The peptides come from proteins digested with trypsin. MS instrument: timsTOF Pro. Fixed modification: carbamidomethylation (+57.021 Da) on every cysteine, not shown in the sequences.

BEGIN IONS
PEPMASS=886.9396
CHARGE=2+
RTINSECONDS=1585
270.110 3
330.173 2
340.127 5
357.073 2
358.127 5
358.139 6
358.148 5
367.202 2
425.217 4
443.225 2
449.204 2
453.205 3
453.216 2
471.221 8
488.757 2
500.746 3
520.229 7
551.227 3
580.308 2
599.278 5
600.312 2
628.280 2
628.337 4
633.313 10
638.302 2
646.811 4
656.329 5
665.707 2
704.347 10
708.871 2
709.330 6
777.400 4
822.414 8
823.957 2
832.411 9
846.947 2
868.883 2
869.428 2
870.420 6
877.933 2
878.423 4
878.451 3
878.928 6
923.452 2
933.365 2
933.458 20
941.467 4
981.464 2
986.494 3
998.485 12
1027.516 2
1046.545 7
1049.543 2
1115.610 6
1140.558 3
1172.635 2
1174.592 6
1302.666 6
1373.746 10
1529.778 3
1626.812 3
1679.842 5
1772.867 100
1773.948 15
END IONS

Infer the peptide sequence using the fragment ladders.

The precursor appears at m/z 886.9396 with charge 2+; its neutral mass is 1771.865 Da.

y series from the C-terminal end, starting value H2O + H+ (19.018):
y? 520.229: +501.211 = an unread stretch
y? 633.313: +113.084 = L/I
y? 704.347: +71.034 = A
y? 832.411: +128.064 = Q
y? 933.458: +101.047 = T
y? 1046.545: +113.087 = L/I
y? 1174.592: +128.047 = Q
y? 1302.666: +128.074 = Q
y? 1529.778: +227.112 = a gap (could be L/I + N, or Q + V, in either order)
Subtracting the last y ion from MH+: 243.09 = a gap (could be D + Q, or E + N, or G + W, in either order)

Here is the b series, read from the N-terminus and starting from a proton (1.007):
b? 358.139: +357.132 = an unread stretch
b? 471.221: +113.082 = L/I
b? 599.278: +128.057 = Q
b? 941.467: +342.189 = a gap (could be R + W, in either order)
b? 1140.558: +199.091 = a gap (could be A + Q, in either order)

b 358.139 plus y 1529.778 differs from the neutral mass plus two protons by 114.04 = N

Combined: (243.09 Da)NLQQLTQAL(501.211 Da). These steps give only the mass of each gap. Each L may be isoleucine.

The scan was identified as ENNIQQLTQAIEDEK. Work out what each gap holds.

243.09: EN, 243.086 by calculation
501.211: EDEK, 501.207 by calculation
Whole peptide: calculated 1771.859 Da, measured 1771.865.

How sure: 99%
Identified fragments:
340.127 b3-H2O+
358.139 b3+
443.225 a4+
453.205 b4-H2O+
471.221 b4+
520.229 y4+
599.278 b5+
633.313 y5+
704.347 y6+
709.330 b6-H2O+
822.414 y14++
832.411 y7+
877.933 prec-H2O++
878.423 prec-NH3++
878.928 prec-NH3++ iso1
923.452 b8-H2O+
933.458 y8+
941.467 b8+
1046.545 y9+
1140.558 b10+
1174.592 y10+
1302.666 y11+
1529.778 y13+
1626.812 y14-NH3+
1772.867 prec+